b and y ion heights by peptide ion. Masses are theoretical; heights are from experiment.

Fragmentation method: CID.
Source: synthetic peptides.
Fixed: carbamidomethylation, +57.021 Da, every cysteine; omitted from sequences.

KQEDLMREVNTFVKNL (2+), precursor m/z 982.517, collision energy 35
374.240	16	y3+
386.203	2	b3+
473.308	7	y4+
501.230	11	b4+
565.287	3	b9++
614.314	4	b5+
620.377	5	y5+
622.309	3	b10++
672.832	3	b11++
675.864	3	y11++
721.424	8	y6+
732.406	7	y12++
745.355	4	b6+
746.367	35	b12++
789.919	3	y13++
795.901	100	b13++
835.467	13	y7+
854.440	3	y14++
859.948	72	b14++
901.456	8	b7+
916.970	76	b15++
918.470	34	y15++
934.536	7	y8+
1030.499	9	b8+
1063.578	3	y9+
1129.567	22	b9+
1219.679	5	y10+
1243.610	13	b10+
1344.658	8	b11+
1350.720	3	y11+
1463.804	19	y12+
1491.726	20	b12+
1578.831	3	y13+
1590.794	33	b13+
1707.873	2	y14+

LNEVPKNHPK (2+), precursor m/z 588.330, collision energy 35
228.134	20	b2+
244.166	12	y2+
312.185	2	y5++
357.177	32	b3+
360.711	5	y6++
381.224	5	y3+
456.245	22	b4+
466.751	5	b8++
474.767	18	y8++
495.267	8	y4+
515.277	5	b9++
531.788	10	y9++
553.298	12	b5+
623.362	5	y5+
720.415	100	y6+
795.436	2	b7+
819.484	22	y7+
932.495	43	b8+
948.526	5	y8+

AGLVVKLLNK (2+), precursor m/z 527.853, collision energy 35
242.150	46	b3+
261.156	24	y2+
284.694	3	b6++
308.213	3	y5++
341.218	36	b4+
357.747	3	y6++
374.240	18	y3+
397.779	3	b8++
407.281	46	y7++
440.287	19	b5+
454.800	5	b9++
463.823	53	y8++
487.324	35	y4+
492.334	42	y9++
568.382	7	b6+
615.419	57	y5+
681.466	19	b7+
714.487	100	y6+
794.550	35	b8+
813.556	30	y7+
908.593	23	b9+
926.640	15	y8+

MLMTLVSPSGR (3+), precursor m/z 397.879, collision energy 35
175.119	3	y1+
208.616	18	y4++
245.132	24	b2+
252.132	100	y5++
301.666	16	y6++
319.172	11	y3+
376.172	18	b3+
408.732	11	y8++
416.225	66	y4+
474.253	42	y9++
477.220	3	b4+
503.257	71	y5+
530.795	11	y10++
590.304	50	b5+
602.326	3	y6+
689.372	47	b6+
776.404	5	b7+

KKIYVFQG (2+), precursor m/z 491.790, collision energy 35
204.098	12	y2+
257.197	4	b2+
351.166	26	y3+
370.281	15	b3+
390.244	8	b6++
450.235	6	y4+
454.274	100	b7++
533.345	16	b4+
613.298	14	y5+
632.413	55	b5+
726.382	7	y6+
779.481	39	b6+
854.477	13	y7+

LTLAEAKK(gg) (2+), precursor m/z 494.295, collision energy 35
215.139	25	b2+
261.156	8	y1+
328.223	5	b3+
330.687	1	y5++
364.221	88	b7++
387.229	41	y6++
389.251	15	y2+
399.260	25	b4+
437.753	27	y7++
460.288	29	y3+
528.303	8	b5+
589.330	100	y4+
599.340	5	b6+
660.367	64	y5+
727.435	19	b7+
773.452	81	y6+
874.499	7	y7+

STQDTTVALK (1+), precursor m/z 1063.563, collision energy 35
317.146	1	b3+
331.234	19	y3+
430.302	37	y4+
432.173	21	b4+
531.350	34	y5+
533.220	25	b5+
632.398	100	y6+
634.268	20	b6+
733.336	33	b7+
747.425	27	y7+
804.373	51	b8+
875.483	16	y8+
917.457	31	b9+
976.531	3	y9+

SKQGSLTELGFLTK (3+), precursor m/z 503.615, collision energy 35
147.113	2	y1+
216.134	11	b2+
248.160	7	y2+
283.171	2	y5++
301.169	3	b6++
339.713	13	y6++
344.193	4	b3+
351.693	9	b7++
361.245	6	y3+
401.214	3	b4+
404.234	6	y7++
416.214	24	b8++
454.758	30	y8++
472.756	51	b9++
488.246	5	b5+
508.313	3	y4+
554.816	1	y10++
565.334	100	y5+
574.801	4	b11++
583.327	3	y11++
601.330	11	b6+
631.343	10	b12++
647.356	22	y12++
678.419	32	y6+
681.867	14	b13++
702.378	7	b7+
711.404	2	y13++
807.461	16	y7+
831.421	10	b8+
908.509	4	y8+

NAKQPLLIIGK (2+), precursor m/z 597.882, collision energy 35
186.087	2	b2+
204.134	10	y2+
272.197	1	y5++
314.182	29	b3+
317.218	17	y3+
430.302	16	y4+
442.241	58	b4+
540.861	16	y10++
543.386	8	y5+
652.378	3	b6+
656.471	2	y6+
753.523	100	y7+
765.462	11	b7+
878.546	17	b8+
881.582	71	y8+
991.630	18	b9+
1048.651	2	b10+